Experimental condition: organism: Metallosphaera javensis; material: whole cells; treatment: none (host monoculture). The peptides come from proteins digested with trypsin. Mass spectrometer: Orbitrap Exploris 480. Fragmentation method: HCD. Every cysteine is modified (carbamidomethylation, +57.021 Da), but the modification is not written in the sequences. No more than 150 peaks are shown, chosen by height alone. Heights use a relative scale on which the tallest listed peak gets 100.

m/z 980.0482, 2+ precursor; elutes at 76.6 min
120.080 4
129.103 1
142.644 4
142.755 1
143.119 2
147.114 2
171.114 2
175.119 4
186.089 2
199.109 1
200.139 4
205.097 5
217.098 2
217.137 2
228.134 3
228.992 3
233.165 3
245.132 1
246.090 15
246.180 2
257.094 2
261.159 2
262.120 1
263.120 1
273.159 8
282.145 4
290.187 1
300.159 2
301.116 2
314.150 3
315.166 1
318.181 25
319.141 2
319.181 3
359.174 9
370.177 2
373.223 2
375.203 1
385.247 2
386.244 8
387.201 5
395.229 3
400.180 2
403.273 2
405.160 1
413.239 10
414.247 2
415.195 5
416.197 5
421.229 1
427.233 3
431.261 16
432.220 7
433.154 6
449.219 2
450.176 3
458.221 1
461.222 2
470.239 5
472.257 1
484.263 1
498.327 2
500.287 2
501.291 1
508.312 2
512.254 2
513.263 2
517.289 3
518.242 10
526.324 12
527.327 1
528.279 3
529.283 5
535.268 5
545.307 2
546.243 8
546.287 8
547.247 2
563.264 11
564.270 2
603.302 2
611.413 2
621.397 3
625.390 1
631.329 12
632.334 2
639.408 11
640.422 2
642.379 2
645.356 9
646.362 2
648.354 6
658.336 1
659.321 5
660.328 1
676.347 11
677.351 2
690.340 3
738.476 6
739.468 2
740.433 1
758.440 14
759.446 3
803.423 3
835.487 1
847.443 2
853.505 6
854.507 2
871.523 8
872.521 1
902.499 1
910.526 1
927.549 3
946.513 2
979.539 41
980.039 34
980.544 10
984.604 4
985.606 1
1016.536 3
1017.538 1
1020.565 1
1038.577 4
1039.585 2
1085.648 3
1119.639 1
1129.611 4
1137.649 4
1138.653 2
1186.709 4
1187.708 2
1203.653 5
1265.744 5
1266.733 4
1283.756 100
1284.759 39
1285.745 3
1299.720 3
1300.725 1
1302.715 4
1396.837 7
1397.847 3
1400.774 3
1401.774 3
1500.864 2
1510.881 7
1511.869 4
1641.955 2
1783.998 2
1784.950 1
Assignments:
147.11 → y1 +K
246.18 → y2 +V
431.26 → y4 +GQ
546.29 → y5 +D
645.36 → y6 +V
758.44 → y7 +L
871.52 → y8 +I
984.60 → y9 +L
1085.65 → y10 +T
1186.71 → y11 +T
1283.76 → y12 +P
642.38 → y12^2
1396.84 → y13 +I
1510.88 → y14 +N
205.10 → b2 +FG
318.18 → b3 +I
449.22 → b4 +M
563.26 → b5 +N
676.35 → b6 +I
129.10 → y1-H2O
528.28 → y5-H2O
740.43 → y7-H2O
853.51 → y8-H2O
1265.74 → y12-H2O
658.34 → b6-H2O
659.32 → b6-NH3
290.19 → a3
421.23 → a4
535.27 → a5
648.35 → a6
143.12 → int. GI-CO
171.11 → int. GI
186.09 → int. GQ
199.11 → int. PT
200.14 → int. NI-CO
217.14 → int. IM-CO
228.13 → int. NI
245.13 → int. IM
246.09 → int. MN
301.12 → int. DGQ
359.17 → int. IMN
400.18 → int. VDGQ
413.24 → int. IPTT
416.20 → int. GIMN
472.26 → int. IMNI
526.32 → int. PTTLI
639.41 → int. PTTLIL
120.08 → immonium F
319.18 → b3 isotope
414.25 → int. IPTT isotope
527.33 → int. PTTLI isotope
564.27 → b5 isotope
646.36 → y6 isotope
660.33 → b6-NH3 isotope
677.35 → b6 isotope
759.45 → y7 isotope
854.51 → y8-H2O isotope
872.52 → y8 isotope
985.61 → y9 isotope
1187.71 → y11 isotope
1284.76 → y12 isotope
1397.85 → y13 isotope
Peptide call: FGIMNIPTTLILVDGQVK (prob. 99%)
Chemical formula: C90H151N21O25S
Precursor mass error: -4.7 ppm
Matched intensity: 56%
Backbone bonds with an ion: 15 of 17
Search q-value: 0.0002
Precursor neutral mass: 1958.082 Da
Order not fixed by the main ion series: F1-G2, G15-Q16
Likely co-fragmented peptide: DGTITAVVGTVVGNLGAPYR [z=2] - y1 175.12, y8 847.44, y9 946.51, y12 1203.65, y13 1302.72, y14 1401.77